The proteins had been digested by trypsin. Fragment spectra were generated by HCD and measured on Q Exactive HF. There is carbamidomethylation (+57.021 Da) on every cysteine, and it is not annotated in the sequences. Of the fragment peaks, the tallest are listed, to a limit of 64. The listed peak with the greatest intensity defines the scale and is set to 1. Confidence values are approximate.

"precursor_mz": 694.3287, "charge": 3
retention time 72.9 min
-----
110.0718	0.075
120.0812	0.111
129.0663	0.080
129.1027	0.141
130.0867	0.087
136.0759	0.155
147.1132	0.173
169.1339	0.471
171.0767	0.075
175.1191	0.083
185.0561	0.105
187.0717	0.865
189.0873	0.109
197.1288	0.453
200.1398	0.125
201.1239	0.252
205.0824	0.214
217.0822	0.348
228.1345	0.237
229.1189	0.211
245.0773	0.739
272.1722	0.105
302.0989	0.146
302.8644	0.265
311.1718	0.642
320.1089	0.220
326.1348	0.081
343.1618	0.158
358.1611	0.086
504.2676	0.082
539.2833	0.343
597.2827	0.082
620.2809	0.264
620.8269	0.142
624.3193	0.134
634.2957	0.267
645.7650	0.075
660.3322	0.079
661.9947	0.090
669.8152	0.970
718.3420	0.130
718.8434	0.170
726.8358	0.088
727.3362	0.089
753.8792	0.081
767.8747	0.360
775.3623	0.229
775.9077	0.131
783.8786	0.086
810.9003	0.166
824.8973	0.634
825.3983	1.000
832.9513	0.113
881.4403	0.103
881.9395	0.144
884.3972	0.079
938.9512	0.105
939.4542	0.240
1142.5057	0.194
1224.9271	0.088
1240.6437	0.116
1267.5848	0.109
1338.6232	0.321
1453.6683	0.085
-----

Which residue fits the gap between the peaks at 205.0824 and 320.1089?
A difference of 115.0265 is observed; it matches aspartate (D), residue mass 115.0269.

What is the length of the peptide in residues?
Length: 19 residues.

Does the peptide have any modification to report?
Modified: yes (phosphorylation on S6).

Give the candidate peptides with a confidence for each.
1) VPPPRS[+79.9663]PQAQEAPVNIDEG (99%)

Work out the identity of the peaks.
169.13: a2; 187.07: y2-H2O; 197.13: b2; 200.14: int. NI-CO; 201.12: int. ID-CO; 205.08: y2; 217.08: int. DE-CO; 228.13: int. NI; 229.12: int. ID; 245.08: int. DE; 302.10: y3-H2O; 311.17: int. PVN; 320.11: y3; 343.16: int. NID; 358.16: int. IDE; 539.28: int. PVNID; 620.83: b12-H3PO4(2+); 634.30: b11(2+); 669.82: b12(2+); 718.34: b13(2+); 718.84: b13(2+) 13C; 767.87: b14(2+); 775.91: b15-H3PO4(2+); 824.90: b15(2+); 825.40: b15(2+) 13C; 881.44: b16(2+); 881.94: b16(2+) 13C; 938.95: b17(2+); 939.45: b8; 1240.64: b12-H3PO4; 1267.58: b11; 1338.62: b12